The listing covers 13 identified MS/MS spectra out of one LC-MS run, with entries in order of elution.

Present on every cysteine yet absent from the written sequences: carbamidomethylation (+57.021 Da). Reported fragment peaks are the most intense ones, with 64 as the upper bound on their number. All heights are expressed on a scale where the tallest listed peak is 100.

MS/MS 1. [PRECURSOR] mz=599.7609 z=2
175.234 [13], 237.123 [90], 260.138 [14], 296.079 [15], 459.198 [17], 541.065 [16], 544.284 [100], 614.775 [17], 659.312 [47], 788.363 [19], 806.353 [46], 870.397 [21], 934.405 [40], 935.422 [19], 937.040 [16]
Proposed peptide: TYQM(+15.99)DPANSR (0.90)
Modifications: oxidation on M4; Explained intensity: 69%; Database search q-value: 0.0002; Protein match: Delta-aminolevulinic acid dehydratase (hemB, O67876); Location: 222-231
Peak labels:
mz,ion
544.284,y5
659.312,y6
806.353,y7
934.405,y8
459.198,y8-NH3^2+
237.123,a2

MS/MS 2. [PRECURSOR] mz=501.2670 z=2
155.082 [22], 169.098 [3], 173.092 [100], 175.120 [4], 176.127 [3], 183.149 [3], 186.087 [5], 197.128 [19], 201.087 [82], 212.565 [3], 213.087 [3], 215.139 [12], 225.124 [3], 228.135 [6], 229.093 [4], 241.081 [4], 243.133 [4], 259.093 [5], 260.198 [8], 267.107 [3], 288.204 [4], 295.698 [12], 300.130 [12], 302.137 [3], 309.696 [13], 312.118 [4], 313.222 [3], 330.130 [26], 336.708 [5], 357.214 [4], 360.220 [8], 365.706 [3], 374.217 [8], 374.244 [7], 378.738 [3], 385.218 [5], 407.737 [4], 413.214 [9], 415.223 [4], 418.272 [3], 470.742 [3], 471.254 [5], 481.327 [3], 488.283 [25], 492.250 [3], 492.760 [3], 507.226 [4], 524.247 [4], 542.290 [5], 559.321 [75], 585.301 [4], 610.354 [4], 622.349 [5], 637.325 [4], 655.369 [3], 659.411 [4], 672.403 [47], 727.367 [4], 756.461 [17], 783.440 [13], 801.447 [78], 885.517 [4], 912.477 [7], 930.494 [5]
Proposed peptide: AEEIANNIK (0.99)
Modifications: none; Explained intensity: 74%; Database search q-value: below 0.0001; Protein match: Uncharacterized protein aq_2134 (aq_2134, O67892); Location: 21-29
Peak labels:
mz,ion
260.198,y2
374.244,y3
488.283,y4
559.321,y5
672.403,y6
336.708,y6^2+
801.447,y7
930.494,y8
201.087,b2
330.130,b3
357.214,y3-NH3
471.254,y4-NH3
542.290,y5-NH3
783.440,y7-H2O
912.477,y8-H2O
312.118,b3-H2O
173.092,a2
302.137,a3
186.087,internal-AN
215.139,internal-EI-CO
225.124,internal-EI-H2O
228.135,internal-NI
229.093,internal-NN
241.081,internal-EE-H2O
243.133,internal-EI
259.093,internal-EE
300.130,internal-ANN
413.214,internal-IANN

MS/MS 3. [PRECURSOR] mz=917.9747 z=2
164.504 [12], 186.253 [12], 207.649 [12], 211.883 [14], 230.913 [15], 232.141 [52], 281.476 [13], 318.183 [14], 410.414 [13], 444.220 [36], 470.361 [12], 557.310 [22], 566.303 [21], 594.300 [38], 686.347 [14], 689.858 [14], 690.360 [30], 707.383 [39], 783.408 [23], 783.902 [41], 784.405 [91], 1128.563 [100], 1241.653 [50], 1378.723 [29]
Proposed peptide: GGITQHIGASQVELPDGR (0.90)
Modifications: none; Explained intensity: 58%; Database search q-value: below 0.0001; Protein match: Translation initiation factor IF-2 (infB, O67825); Location: 339-356
Peak labels:
mz,ion
232.141,y2
444.220,y4
557.310,y5
686.347,y6
1128.563,y11
1241.653,y12
689.858,y13^2+
594.300,b6
707.383,b7
690.360,b7-NH3
566.303,b12-H2O^2+

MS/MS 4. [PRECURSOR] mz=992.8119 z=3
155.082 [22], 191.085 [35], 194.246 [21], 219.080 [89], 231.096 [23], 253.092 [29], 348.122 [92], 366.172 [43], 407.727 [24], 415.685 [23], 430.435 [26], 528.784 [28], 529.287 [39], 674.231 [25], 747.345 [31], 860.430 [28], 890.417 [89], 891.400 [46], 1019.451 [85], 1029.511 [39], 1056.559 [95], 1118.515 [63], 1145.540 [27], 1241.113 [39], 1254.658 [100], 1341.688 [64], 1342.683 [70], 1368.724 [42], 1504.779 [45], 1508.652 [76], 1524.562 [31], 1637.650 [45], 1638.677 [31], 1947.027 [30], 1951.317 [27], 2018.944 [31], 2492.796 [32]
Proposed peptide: LLDEDKGPNTGGM(+15.99)GAYSPTPVINEEVEK (0.90)
Modifications: oxidation on M13; Explained intensity: 33%; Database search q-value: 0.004; Protein match: Phosphoribosylamine--glycine ligase (purD, O66949); Location: 216-243
Peak labels:
mz,ion
747.345,y6
860.430,y7
1056.559,y9
528.784,y9^2+
1254.658,y11
1341.688,y12
1504.779,y13
890.417,y16^2+
1342.683,y12 isotope

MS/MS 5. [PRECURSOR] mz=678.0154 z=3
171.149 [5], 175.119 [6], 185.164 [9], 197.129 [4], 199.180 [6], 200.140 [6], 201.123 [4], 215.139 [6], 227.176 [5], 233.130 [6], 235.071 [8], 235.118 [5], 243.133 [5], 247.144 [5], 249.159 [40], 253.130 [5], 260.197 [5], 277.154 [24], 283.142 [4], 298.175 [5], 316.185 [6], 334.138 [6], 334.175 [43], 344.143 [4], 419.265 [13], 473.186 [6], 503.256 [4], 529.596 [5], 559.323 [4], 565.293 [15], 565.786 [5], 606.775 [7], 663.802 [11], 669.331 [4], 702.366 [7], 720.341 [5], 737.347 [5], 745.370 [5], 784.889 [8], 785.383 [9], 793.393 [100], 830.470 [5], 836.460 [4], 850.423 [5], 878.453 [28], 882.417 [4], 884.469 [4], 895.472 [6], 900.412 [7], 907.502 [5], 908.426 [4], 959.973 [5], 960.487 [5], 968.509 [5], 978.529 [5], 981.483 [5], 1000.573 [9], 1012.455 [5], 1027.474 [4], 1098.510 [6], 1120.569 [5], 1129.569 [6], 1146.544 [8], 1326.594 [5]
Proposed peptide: LYGIPSEDRAEEIANNIK (0.90)
Modifications: none; Explained intensity: 45%; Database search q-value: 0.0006; Protein match: Uncharacterized protein aq_2134 (aq_2134, O67892); Location: 12-29
Peak labels:
mz,ion
260.197,y2
559.323,y5
793.393,y14^2+
878.453,y16^2+
959.973,y17^2+
277.154,b2
334.175,b3
249.159,a2
215.139,internal-EI-CO
243.133,internal-EI
298.175,internal-IPS

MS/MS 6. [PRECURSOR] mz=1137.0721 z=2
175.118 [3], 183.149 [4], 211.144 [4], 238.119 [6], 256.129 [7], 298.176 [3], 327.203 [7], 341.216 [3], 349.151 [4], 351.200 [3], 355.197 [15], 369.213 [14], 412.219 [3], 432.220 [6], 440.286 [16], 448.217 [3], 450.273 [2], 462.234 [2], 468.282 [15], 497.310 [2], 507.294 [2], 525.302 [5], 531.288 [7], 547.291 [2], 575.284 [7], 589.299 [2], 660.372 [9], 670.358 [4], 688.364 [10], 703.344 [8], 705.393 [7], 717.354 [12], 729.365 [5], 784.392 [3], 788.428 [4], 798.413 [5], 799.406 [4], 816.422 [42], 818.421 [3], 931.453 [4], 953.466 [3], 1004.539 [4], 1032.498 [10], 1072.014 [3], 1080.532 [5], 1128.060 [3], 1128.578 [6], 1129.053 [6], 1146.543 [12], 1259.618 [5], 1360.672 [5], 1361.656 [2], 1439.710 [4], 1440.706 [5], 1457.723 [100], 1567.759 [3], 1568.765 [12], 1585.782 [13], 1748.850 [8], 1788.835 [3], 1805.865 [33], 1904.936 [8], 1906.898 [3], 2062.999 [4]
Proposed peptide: LPSAVGYQPTLNTDVGEVQER (0.99)
Modifications: none; Explained intensity: 89%; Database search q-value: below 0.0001; Protein match: ATP synthase subunit beta (atpD, O67828); Location: 276-296
Peak labels:
mz,ion
175.118,y1
432.220,y3
531.288,y4
717.354,y6
931.453,y8
1032.498,y9
1146.543,y10
1259.618,y11
1360.672,y12
729.365,y13^2+
1585.782,y14
1748.850,y15
1805.865,y16
1904.936,y17
2062.999,y19
1080.532,y20^2+
211.144,b2
298.176,b3
369.213,b4
468.282,b5
525.302,b6
688.364,b7
816.422,b8
1457.723,b14
1567.759,y14-H2O
1568.765,y14-NH3
784.392,y14-H2O^2+
1788.835,y16-NH3
1072.014,y20-NH3^2+
351.200,b4-H2O
450.273,b5-H2O
507.294,b6-H2O
670.358,b7-H2O
798.413,b8-H2O
799.406,b8-NH3
1439.710,b14-H2O
1440.706,b14-NH3
183.149,a2
341.216,a4
440.286,a5
497.310,a6
660.372,a7
788.428,a8
1128.060,precursor-H2O^2+
238.119,internal-PSA-H2O
256.129,internal-PSA
349.151,internal-GYQ
355.197,internal-PSAV
412.219,internal-PSAVG
448.217,internal-VGYQ
575.284,internal-PSAVGY

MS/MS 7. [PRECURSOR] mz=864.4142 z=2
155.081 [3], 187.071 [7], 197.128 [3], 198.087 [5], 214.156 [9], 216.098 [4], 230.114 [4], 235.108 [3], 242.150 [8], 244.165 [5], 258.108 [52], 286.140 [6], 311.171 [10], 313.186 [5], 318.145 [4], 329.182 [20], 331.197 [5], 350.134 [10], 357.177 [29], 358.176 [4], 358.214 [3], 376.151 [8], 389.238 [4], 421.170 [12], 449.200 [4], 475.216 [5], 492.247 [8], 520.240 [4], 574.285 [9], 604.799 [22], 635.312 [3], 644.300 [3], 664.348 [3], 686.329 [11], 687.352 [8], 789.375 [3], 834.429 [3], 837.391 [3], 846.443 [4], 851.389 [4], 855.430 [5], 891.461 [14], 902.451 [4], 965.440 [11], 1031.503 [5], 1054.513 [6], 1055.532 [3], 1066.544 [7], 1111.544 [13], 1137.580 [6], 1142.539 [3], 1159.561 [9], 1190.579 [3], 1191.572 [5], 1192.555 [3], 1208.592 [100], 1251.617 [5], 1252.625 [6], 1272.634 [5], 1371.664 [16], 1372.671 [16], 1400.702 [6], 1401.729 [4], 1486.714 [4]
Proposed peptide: ADAVYPGYGFLSENPK (0.99)
Modifications: none; Explained intensity: 64%; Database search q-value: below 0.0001; Protein match: Biotin carboxylase (accC1, O67580); Location: 75-90
Peak labels:
mz,ion
244.165,y2
358.214,y3
574.285,y5
834.429,y7
891.461,y8
1054.513,y9
1111.544,y10
1208.592,y11
604.799,y11^2+
1371.664,y12
686.329,y12^2+
187.071,b2
258.108,b3
357.177,b4
520.240,b5
837.391,b8
1190.579,y11-H2O
1191.572,y11-NH3
230.114,a3
329.182,a4
492.247,a5
155.081,internal-PG
286.140,internal-DAV
318.145,internal-YPG
449.200,internal-DAVY
1372.671,y12 isotope
Another precursor seems to contribute: QIAYNAGYDGSVVLEK, charge 2, m/z 863.94; its peaks: b2 242.150, b3 313.186, y3 389.238, y10 1066.544, y11 1137.580, y12 1251.617

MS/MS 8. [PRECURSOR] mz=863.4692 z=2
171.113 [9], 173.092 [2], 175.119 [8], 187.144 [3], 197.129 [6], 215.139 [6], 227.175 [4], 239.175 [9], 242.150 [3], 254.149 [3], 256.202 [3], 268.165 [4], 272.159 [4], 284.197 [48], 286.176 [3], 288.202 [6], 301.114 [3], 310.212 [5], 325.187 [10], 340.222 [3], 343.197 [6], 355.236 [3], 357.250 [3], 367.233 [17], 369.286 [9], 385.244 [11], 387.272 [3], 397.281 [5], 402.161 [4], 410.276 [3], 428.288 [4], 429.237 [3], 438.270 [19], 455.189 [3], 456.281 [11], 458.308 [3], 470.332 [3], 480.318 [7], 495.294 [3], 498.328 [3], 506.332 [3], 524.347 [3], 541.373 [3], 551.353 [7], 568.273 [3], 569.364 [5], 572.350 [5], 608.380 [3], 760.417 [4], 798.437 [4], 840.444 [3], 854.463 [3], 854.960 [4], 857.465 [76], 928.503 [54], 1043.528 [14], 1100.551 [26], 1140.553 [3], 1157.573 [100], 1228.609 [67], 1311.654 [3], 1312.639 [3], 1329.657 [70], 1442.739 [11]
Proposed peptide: IGILTAGGDAPGMNAVIR (0.99)
Modifications: none; Explained intensity: 84%; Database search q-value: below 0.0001; Protein match: ATP-dependent 6-phosphofructokinase (pfkA, O67605); Location: 3-20
Peak labels:
mz,ion
175.119,y1
288.202,y2
387.272,y3
458.308,y4
572.350,y5
760.417,y7
857.465,y8
928.503,y9
1043.528,y10
1100.551,y11
1157.573,y12
1228.609,y13
1329.657,y14
1442.739,y15
171.113,b2
284.197,b3
397.281,b4
498.328,b5
569.364,b6
798.437,b9
840.444,y8-NH3
1140.553,y12-NH3
1311.654,y14-H2O
1312.639,y14-NH3
480.318,b5-H2O
551.353,b6-H2O
608.380,b7-H2O
256.202,a3
369.286,a4
470.332,a5
541.373,a6
854.463,precursor-H2O^2+
854.960,precursor-NH3^2+
173.092,internal-TA
187.144,internal-LT-CO
197.129,internal-LT-H2O
215.139,internal-LT
227.175,internal-IL
268.165,internal-LTA-H2O
286.176,internal-LTA
301.114,internal-AGGD
343.197,internal-LTAG
385.244,internal-GILT

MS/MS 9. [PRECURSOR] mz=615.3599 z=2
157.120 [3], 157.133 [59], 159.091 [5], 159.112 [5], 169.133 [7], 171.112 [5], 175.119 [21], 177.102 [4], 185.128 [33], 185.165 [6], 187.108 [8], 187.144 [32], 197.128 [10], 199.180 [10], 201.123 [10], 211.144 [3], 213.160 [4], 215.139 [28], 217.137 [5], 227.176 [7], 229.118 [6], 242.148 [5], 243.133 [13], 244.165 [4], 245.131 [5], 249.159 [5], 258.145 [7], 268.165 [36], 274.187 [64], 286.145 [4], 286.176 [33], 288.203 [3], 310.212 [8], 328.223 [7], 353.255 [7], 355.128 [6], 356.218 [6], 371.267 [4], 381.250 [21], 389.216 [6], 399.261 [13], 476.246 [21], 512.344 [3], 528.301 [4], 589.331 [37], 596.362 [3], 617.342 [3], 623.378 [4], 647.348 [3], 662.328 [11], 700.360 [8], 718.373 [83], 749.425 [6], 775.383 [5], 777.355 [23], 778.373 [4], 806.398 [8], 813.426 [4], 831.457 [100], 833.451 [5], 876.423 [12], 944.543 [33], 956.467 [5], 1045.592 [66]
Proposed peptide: AITLLELSDVR (0.99)
Modifications: none; Explained intensity: 79%; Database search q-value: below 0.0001; Protein match: TolC family protein (aq_467, O66768); Location: 217-227
Peak labels:
mz,ion
175.119,y1
274.187,y2
389.216,y3
476.246,y4
589.331,y5
718.373,y6
831.457,y7
944.543,y8
1045.592,y9
185.128,b2
286.176,b3
399.261,b4
512.344,b5
700.360,y6-H2O
268.165,b3-H2O
381.250,b4-H2O
623.378,b6-H2O
157.133,a2
371.267,a4
187.144,internal-IT-CO
197.128,internal-IT-H2O
199.180,internal-LL-CO
201.123,internal-LS
215.139,internal-IT
227.176,internal-LL
243.133,internal-LE
310.212,internal-ITL-H2O
328.223,internal-ITL
356.218,internal-LLE

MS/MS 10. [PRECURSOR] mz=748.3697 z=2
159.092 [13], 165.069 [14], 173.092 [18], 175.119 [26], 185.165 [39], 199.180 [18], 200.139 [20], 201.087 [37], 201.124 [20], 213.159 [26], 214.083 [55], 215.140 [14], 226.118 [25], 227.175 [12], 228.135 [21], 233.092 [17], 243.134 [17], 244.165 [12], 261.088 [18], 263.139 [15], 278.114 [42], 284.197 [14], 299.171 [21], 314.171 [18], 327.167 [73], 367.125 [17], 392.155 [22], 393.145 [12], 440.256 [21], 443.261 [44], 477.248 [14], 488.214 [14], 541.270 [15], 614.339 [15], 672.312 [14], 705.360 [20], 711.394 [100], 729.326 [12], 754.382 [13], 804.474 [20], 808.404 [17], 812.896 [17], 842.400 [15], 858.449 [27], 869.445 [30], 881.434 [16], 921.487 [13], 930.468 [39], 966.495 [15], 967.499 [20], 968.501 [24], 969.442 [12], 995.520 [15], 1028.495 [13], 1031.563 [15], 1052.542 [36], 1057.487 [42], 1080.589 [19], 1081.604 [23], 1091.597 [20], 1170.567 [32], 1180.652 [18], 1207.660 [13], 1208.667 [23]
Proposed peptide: M(+15.99)QEGILSLMQMAK (0.90)
Modifications: oxidation on M1; Explained intensity: 7%; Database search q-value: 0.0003; Protein match: Acetyl-coenzyme A carboxylase carboxyl transferase subunit beta (accD, O66754); Location: 161-173
Peak labels:
mz,ion
477.248,y4
808.404,y7
921.487,y8
1091.597,y10
200.139,y2-H2O
201.124,y2-NH3

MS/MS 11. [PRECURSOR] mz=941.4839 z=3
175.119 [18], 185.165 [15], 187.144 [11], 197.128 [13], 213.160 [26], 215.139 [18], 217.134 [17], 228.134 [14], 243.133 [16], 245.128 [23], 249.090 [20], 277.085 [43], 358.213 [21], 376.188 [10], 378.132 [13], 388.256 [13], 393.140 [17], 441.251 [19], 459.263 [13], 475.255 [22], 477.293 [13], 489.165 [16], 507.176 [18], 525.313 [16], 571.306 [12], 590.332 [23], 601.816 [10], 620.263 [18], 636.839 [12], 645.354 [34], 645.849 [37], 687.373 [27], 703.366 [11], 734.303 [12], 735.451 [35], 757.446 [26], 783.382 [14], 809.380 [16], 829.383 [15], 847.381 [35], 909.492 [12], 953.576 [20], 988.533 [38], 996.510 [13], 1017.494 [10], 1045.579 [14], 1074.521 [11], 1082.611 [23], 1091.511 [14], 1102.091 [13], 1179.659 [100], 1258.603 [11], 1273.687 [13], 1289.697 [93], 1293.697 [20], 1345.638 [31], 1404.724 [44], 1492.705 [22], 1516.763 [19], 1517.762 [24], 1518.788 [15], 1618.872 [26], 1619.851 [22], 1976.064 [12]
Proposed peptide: M(+15.99)ETEINLPFITIDPNTNQPLHLQK (0.99)
Modifications: oxidation on M1; Explained intensity: 53%; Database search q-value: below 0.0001; Protein match: Chaperone protein DnaK (dnaK, O67118); Location: 276-299
Peak labels:
mz,ion
388.256,y3
525.313,y4
735.451,y6
1289.697,y11
645.354,y11^2+
1404.724,y12
1976.064,y17
988.533,y17^2+
1102.091,y19^2+
1273.687,y22^2+
277.085,b2
378.132,b3
507.176,b4
620.263,b5
734.303,b6
847.381,b7
1091.511,b9
636.839,y11-NH3^2+
489.165,b4-H2O
829.383,b7-H2O
249.090,a2
187.144,internal-IT-CO
197.128,internal-IT-H2O
215.139,internal-IT
217.134,internal-PF-CO
228.134,internal-IN
243.133,internal-EI
245.128,internal-PF
358.213,internal-LPF
459.263,internal-PFIT
687.373,internal-PFITID
645.849,y11^2+ isotope
Another precursor seems to contribute: VIFDLNPPEVPLGETLK, charge 2, m/z 941.02; its peaks: b2 213.160, b4 475.255, y7 757.446, y10 1082.611, y11 1179.659, y12 1293.697

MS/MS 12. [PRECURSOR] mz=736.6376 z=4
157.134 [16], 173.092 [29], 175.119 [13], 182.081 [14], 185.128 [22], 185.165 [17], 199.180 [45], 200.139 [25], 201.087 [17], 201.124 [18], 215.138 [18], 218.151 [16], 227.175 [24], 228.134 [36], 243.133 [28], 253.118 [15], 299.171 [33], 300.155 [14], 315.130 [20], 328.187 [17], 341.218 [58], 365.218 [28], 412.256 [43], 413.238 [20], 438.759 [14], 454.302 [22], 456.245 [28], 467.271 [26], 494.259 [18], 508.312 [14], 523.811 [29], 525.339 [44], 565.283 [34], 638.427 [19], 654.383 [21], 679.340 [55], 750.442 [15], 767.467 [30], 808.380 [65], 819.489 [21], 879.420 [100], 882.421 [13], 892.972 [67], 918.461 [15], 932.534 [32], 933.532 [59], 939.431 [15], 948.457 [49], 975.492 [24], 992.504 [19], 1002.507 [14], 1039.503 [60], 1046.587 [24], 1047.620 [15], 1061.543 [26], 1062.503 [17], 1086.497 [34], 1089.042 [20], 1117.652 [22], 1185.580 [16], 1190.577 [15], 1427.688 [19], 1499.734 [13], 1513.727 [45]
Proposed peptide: IINLALEVGADAIHPGYGFLAENAEFAK (0.99)
Modifications: none; Explained intensity: 58%; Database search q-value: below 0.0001; Protein match: Pyruvate carboxylase n-terminal domain (pycB, O67483); Location: 65-92
Peak labels:
mz,ion
218.151,y2
365.218,y3
494.259,y4
679.340,y6
808.380,y7
879.420,y8
992.504,y9
1513.727,y14
1039.503,y20^2+
1089.042,y21^2+
227.175,b2
341.218,b3
454.302,b4
525.339,b5
638.427,b6
767.467,b7
200.139,y2-H2O
201.124,y2-NH3
508.312,b5-NH3
750.442,b7-NH3
199.180,a2
157.134,internal-LA-CO
173.092,internal-AE-CO
185.128,internal-LA
201.087,internal-AE
215.138,internal-LE-CO
228.134,internal-IN
243.133,internal-LE
299.171,internal-NLA
300.155,internal-DAI
315.130,internal-AEN
412.256,internal-INLA
413.238,internal-ALEV

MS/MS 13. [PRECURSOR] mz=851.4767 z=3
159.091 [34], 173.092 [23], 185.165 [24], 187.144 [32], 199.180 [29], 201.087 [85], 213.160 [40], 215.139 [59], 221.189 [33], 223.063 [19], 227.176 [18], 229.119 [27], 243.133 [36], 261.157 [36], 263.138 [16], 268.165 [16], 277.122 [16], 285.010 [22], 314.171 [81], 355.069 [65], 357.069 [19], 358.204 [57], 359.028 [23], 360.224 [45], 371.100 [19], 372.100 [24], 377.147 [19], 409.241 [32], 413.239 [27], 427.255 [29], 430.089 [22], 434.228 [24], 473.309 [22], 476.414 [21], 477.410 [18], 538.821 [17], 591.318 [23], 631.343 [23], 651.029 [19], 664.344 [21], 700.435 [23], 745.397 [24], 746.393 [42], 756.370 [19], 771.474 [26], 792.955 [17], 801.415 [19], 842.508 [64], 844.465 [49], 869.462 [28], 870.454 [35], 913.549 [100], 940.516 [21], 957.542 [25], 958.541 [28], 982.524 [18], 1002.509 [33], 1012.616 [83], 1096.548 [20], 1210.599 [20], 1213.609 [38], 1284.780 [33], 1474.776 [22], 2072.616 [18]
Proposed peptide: EAIIVDDIIDTAGTLVAAANLLVNK (0.99)
Modifications: none; Explained intensity: 34%; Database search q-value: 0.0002; Protein match: Ribose-phosphate pyrophosphokinase (prs, O67556); Location: 214-238
Peak labels:
mz,ion
261.157,y2
360.224,y3
473.309,y4
700.435,y6
771.474,y7
842.508,y8
913.549,y9
1012.616,y10
201.087,b2
314.171,b3
427.255,b4
756.370,b7
869.462,b8
409.241,b4-H2O
173.092,a2

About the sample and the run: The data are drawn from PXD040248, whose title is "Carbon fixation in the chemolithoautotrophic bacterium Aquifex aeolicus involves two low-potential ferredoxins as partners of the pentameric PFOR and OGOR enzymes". This one is from Aquifex aeolicus. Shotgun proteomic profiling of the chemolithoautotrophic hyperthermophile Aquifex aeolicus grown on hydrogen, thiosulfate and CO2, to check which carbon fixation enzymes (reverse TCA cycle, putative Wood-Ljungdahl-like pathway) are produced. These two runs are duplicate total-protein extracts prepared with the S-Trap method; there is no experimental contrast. Digestion enzyme: trypsin. Fragmentation was carried out by HCD, with Q Exactive as the instrument.